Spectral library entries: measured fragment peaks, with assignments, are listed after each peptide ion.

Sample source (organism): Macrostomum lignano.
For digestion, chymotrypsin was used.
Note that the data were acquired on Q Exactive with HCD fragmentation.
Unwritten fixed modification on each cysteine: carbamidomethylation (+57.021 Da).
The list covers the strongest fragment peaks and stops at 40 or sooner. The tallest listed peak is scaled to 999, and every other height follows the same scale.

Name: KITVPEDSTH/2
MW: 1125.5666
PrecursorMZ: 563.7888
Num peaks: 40
101.108 18 a1
110.072 69 imm(H)
115.022 26
120.081 22
129.102 325
133.043 16
134.027 17
136.076 24
156.077 113 y1
160.043 66
166.086 15
171.077 14
173.129 14
176.020 21
178.053 999
183.149 15
192.015 18
197.165 44
208.491 126
210.025 117
214.191 17 a2
224.176 22 b2-H2O
242.186 23 b2
257.124 22 y2
262.057 27
336.038 25
342.129 31 int(PED)
344.155 27 y3
353.065 58
385.037 30
414.307 22 a4
442.301 14 b4
459.183 17 y4
494.188 14
512.198 20
530.210 17 int(PEDST)
667.265 14 y6-H2O
685.279 170 y6
784.345 16 y7
885.398 34 y8
How sure: 99%

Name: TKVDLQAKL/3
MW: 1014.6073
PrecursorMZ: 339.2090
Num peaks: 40
101.071 50 imm(Q)
120.081 21
129.102 999
132.102 25 y1
136.076 29
143.118 24
155.118 25
165.055 21
182.092 35
200.139 107
201.123 28
209.270 28
212.139 36 b2-H2O
213.621 22 b4-H2O++
215.103 47
218.150 23
222.626 53 b4++
230.150 104 b2
243.170 27 y2-NH3
256.165 25
256.657 24
260.197 118 y2
263.175 23
265.171 27
281.186 44
311.171 25
311.207 35 b3-H2O
329.182 37
329.218 36 b3
331.234 89 y3
343.197 40 b6++
356.240 24
371.192 52
384.235 36
424.255 21
426.234 32 b4-H2O
441.282 34 y4-H2O
442.265 156 y4-NH3
444.245 146 b4
459.293 23 y4
How sure: 99%

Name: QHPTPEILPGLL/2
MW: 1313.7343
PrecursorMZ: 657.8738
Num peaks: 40
127.087 110 int(PG-CO)
132.102 62 y1
143.118 73 int(GL-CO)
155.081 999 int(PG)
171.113 77 int(GL)
220.119 42
221.103 50
227.102 65 int(PE)
240.170 259
245.186 292 y2
248.114 135 b2-H2O
249.098 170 b2-NH3
266.125 112 b2
268.165 817 int(LPG)
286.176 69
302.207 67 y3
340.186 136 int(PEI)
353.255 81
381.250 57 y4-H2O
399.260 923 y4
425.203 60 int(PTPE)
429.188 49
446.213 60 b4-H2O
447.198 107 b4-NH3
453.271 72 int(PEIL)
464.226 62 b4
512.344 55 y5
538.287 89 int(PTPEI)
633.360 59
651.370 70 int(PTPEIL)
673.294 45 b6-NH3
690.319 70 b6
785.395 68 b7-H2O
786.379 101 b7-NH3
803.405 142 b7
888.496 48 a8
898.479 99 b8-H2O
899.466 91 b8-NH3
916.489 230 b8
1070.562 53 b10
How sure: 99%

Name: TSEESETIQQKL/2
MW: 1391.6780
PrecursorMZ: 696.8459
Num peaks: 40
102.055 458 imm(E)
116.071 185
127.050 117
129.102 999
143.081 276
161.092 806 a2
171.076 621 b2-H2O
189.087 791 b2
199.071 260 int(SE-H2O)
209.887 154
217.082 385 int(SE)
231.098 157 int(ET)
239.150 219
240.134 359
241.081 179 int(EE-H2O)
257.124 200 int(QQ)
257.160 157 int(QK)
259.092 264 int(EE)
260.197 633 y2
300.119 693 b3-H2O
318.129 267 b3
328.114 165 int(SEE-H2O)
346.124 224 int(SEE)
367.209 131
368.192 115
370.245 213 y3-H2O
371.228 246 y3-NH3
388.255 265 y3
411.150 95
429.161 179 b4-H2O
447.171 159 b4
481.277 106
498.303 305 y4-H2O
499.286 336 y4-NH3
516.314 282 y4
629.397 158 y5
730.445 228 y6
946.520 277 y8
1075.563 151 y9
1204.603 108 y10
How sure: 99%

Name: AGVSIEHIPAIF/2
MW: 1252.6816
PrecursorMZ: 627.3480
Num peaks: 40
110.072 89 imm(H)
115.087 39
120.081 999 imm(F)
129.066 38 b2
129.102 108
133.086 50
141.102 75 int(PA-CO)
157.134 65
166.086 794 y1
169.097 139 int(PA)
178.053 51
183.112 62
186.124 73
187.108 39 int(VS)
197.128 44
208.463 130
208.475 120
228.134 56 b3
229.154 38
251.150 80 int(HI)
267.109 62 int(EH)
279.170 164 y2
282.181 102 int(IPA)
297.156 69 b4-H2O
380.192 177 int(IEH)
410.237 38 b5-H2O
447.259 73 y4
467.224 126 int(SIEH)
493.276 38 int(IEHI)
552.313 37
580.309 160
666.356 80 a7
676.343 38 b7-H2O
694.352 259 b7
748.399 71
779.440 109 a8
789.424 38 b8-H2O
807.436 411 b8
904.487 50 b9
975.527 227 b10
How sure: 99%